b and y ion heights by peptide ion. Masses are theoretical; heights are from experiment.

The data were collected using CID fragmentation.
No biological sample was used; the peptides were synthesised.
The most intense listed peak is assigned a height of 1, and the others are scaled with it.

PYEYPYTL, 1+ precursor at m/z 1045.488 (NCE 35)
390.17 0.24 [b3+]
396.21 0.03 [y3+]
493.27 1.00 [y4+]
553.23 0.76 [b4+]
650.28 0.15 [b5+]
656.33 0.57 [y5+]
785.37 0.12 [y6+]
813.35 0.38 [b6+]
914.39 0.77 [b7+]
948.43 0.02 [y7+]

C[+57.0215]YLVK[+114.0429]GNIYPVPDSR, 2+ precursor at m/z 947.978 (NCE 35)
324.10 0.03 [b2+]
437.19 0.19 [b3+]
474.23 0.44 [y4+]
475.23 0.04 [b7++]
536.25 0.09 [b4+]
573.30 0.02 [y5+]
661.83 0.02 [b10++]
670.35 1.00 [y6+]
680.35 0.01 [y11++]
711.37 0.01 [b11++]
729.89 0.05 [y12++]
759.89 0.01 [b12++]
778.39 0.15 [b5+]
786.43 0.06 [y13++]
817.41 0.01 [b13++]
833.42 0.62 [y7+]
835.41 0.03 [b6+]
867.96 0.02 [y14++]
1060.54 0.06 [y9+]
1062.54 0.32 [b8+]
1117.56 0.40 [y10+]
1225.60 0.50 [b9+]
1322.66 0.01 [b10+]
1359.70 0.23 [y11+]
1421.72 0.41 [b11+]
1458.77 0.06 [y12+]
1571.85 0.02 [y13+]
1633.80 0.10 [b13+]
1720.84 0.02 [b14+]

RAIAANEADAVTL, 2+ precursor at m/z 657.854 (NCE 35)
233.15 0.21 [y2+]
332.22 0.02 [y3+]
341.23 0.01 [b3+]
399.22 0.03 [b8++]
403.26 0.01 [y4+]
412.27 0.01 [b4+]
456.73 0.05 [b9++]
483.30 0.06 [b5+]
492.25 0.31 [b10++]
518.28 0.02 [y5+]
541.78 0.57 [b11++]
589.32 0.01 [y6+]
592.31 1.00 [b12++]
597.35 0.02 [b6+]
726.39 0.02 [b7+]
797.43 0.04 [b8+]
832.40 0.02 [y8+]
912.45 0.05 [b9+]
974.48 0.02 [y10+]
983.49 0.22 [b10+]
1082.56 0.72 [b11+]

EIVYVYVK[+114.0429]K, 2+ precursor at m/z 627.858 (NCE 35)
243.13 0.13 [b2+]
342.20 0.14 [b3+]
389.25 0.14 [y2+]
457.26 0.10 [y6++]
488.32 0.33 [y3+]
505.27 0.17 [b4+]
506.79 0.23 [y7++]
563.34 0.03 [y8++]
604.33 0.22 [b5+]
651.38 1.00 [y4+]
750.45 0.55 [y5+]
767.40 0.07 [b6+]
866.47 0.05 [b7+]
913.51 0.69 [y6+]
1012.58 0.31 [y7+]
1108.60 0.07 [b8+]

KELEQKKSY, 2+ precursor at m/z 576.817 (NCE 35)
182.08 0.06 [y1+]
250.64 0.03 [b4++]
258.14 0.14 [b2+]
269.11 0.17 [y2+]
371.23 0.03 [b3+]
378.72 0.09 [b6++]
397.21 0.29 [y3+]
442.76 1.00 [b7++]
448.25 0.11 [y7++]
486.28 0.80 [b8++]
500.27 0.14 [b4+]
512.77 0.26 [y8++]
525.30 0.17 [y4+]
653.36 0.14 [y5+]
756.43 0.51 [b6+]
782.40 0.11 [y6+]
884.52 0.23 [b7+]
895.49 0.31 [y7+]
1024.53 0.17 [y8+]

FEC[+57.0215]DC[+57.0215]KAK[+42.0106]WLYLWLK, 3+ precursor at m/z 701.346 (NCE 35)
260.20 0.04 [y2+]
277.12 0.08 [b2+]
280.18 0.02 [y4++]
361.72 0.01 [y5++]
418.26 0.02 [y6++]
420.65 0.02 [b6++]
437.15 0.03 [b3+]
446.28 0.05 [y3+]
456.17 0.04 [b7++]
511.30 0.04 [y7++]
541.23 0.16 [b8++]
552.18 0.05 [b4+]
559.36 0.11 [y4+]
596.35 0.05 [y8++]
631.87 0.08 [y9++]
634.27 0.12 [b9++]
690.81 0.14 [b10++]
695.92 0.02 [y10++]
712.21 0.02 [b5+]
722.42 0.20 [y5+]
772.34 0.06 [b11++]
775.93 0.10 [y11++]
828.88 0.06 [b12++]
833.44 0.17 [y12++]
835.51 0.14 [y6+]
840.30 0.05 [b6+]
911.34 0.05 [b7+]
913.46 1.00 [y13++]
921.92 0.04 [b13++]
977.98 0.14 [y14++]
1021.59 0.14 [y7+]
1081.44 0.06 [b8+]
1262.73 0.02 [y9+]
1267.52 0.01 [b9+]
1380.61 0.01 [b10+]

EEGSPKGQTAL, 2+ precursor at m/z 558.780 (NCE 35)
203.14 0.19 [y2+]
259.09 0.08 [b2+]
304.19 0.11 [y3+]
357.71 0.08 [y7++]
403.15 0.19 [b4+]
429.74 0.05 [y9++]
457.71 0.08 [b9++]
489.27 0.05 [y5+]
493.23 0.57 [b10++]
494.26 0.16 [y10++]
714.41 1.00 [y7+]
801.45 0.05 [y8+]
813.37 0.05 [b8+]
858.47 0.30 [y9+]
914.42 0.11 [b9+]
985.46 0.05 [b10+]

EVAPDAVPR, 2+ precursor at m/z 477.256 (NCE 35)
175.12 0.07 [y1+]
229.12 0.04 [b2+]
272.17 0.36 [y2+]
300.16 0.06 [b3+]
327.68 1.00 [y6++]
363.20 0.18 [y7++]
371.24 0.16 [y3+]
442.28 0.05 [y4+]
557.30 0.04 [y5+]
583.27 0.01 [b6+]
654.36 0.29 [y6+]
682.34 0.02 [b7+]
725.39 0.11 [y7+]

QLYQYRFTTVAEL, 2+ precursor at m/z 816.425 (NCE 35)
261.14 0.02 [y2+]
332.18 0.13 [y3+]
405.21 0.03 [b3+]
431.25 0.04 [y4+]
500.26 0.01 [b7++]
532.30 0.06 [y5+]
533.27 0.03 [b4+]
550.78 0.02 [b8++]
601.30 0.07 [b9++]
614.32 0.02 [y10++]
633.35 0.25 [y6+]
650.84 0.15 [b10++]
686.36 0.33 [b11++]
695.85 0.02 [y11++]
696.34 0.04 [b5+]
750.88 1.00 [b12++]
752.40 0.07 [y12++]
780.41 0.05 [y7+]
852.44 0.05 [b6+]
936.51 0.05 [y8+]
999.50 0.06 [b7+]
1099.58 0.07 [y9+]
1100.55 0.19 [b8+]
1201.60 0.13 [b9+]
1227.64 0.04 [y10+]
1300.67 0.54 [b10+]
1371.71 0.16 [b11+]
1390.70 0.06 [y11+]

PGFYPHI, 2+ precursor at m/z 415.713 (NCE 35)
132.10 0.09 [y1+]
155.08 0.17 [b2+]
269.16 0.15 [y2+]
302.15 0.18 [b3+]
338.68 0.01 [y5++]
350.17 1.00 [b6++]
366.21 0.36 [y3+]
367.19 0.07 [y6++]
465.21 0.13 [b4+]
529.28 0.14 [y4+]
562.27 0.20 [b5+]
676.35 0.26 [y5+]
699.32 0.21 [b6+]
733.37 0.39 [y6+]